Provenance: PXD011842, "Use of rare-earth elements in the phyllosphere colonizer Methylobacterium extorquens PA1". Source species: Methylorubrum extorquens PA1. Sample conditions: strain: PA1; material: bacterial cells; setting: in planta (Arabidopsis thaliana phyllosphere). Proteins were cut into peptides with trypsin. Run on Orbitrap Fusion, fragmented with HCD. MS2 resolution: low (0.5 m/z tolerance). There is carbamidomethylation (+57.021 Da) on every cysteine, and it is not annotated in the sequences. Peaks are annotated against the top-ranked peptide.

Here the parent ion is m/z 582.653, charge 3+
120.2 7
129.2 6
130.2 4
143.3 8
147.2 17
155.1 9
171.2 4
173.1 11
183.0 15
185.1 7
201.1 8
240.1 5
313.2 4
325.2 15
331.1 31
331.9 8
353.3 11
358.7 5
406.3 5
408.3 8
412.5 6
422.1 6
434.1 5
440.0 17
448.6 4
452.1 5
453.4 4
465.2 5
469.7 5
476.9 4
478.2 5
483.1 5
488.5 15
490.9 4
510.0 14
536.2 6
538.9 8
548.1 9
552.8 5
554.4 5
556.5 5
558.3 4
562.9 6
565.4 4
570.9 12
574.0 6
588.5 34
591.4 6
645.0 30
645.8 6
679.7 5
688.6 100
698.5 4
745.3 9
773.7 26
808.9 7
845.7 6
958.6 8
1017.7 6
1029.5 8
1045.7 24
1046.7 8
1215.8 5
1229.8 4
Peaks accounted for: y1+ +K = 147.2; y3+ +PS = 331.1; y4+ +F = 478.2; y5+ +L = 591.4; y8++ +LRD = 488.5; y9++ +E = 552.8; y10++ +A = 588.5; y11++ +L = 645.0; y12++ +S = 688.6; y13++ +L = 745.3; y14++ +G = 773.7; y15++ +A = 808.9; b2+ +EA = 201.1; y3-H2O+ = 313.2; y8-NH3+ = 958.6; b2-H2O+ = 183.0; a2+ = 173.1; Imm-F = 120.2
Call: EAGLSLAELRDLFPSK
Posterior probability: 0.99
Next best: n/a
Modifications: none
Monoisotopic mass: 1744.9359 Da
Bonds covered: 12 of 15
Protein match: Putative transcriptional regulator, TetR family (KEC54_21235, A0A1P8QQF8)
Species: Methylorubrum extorquens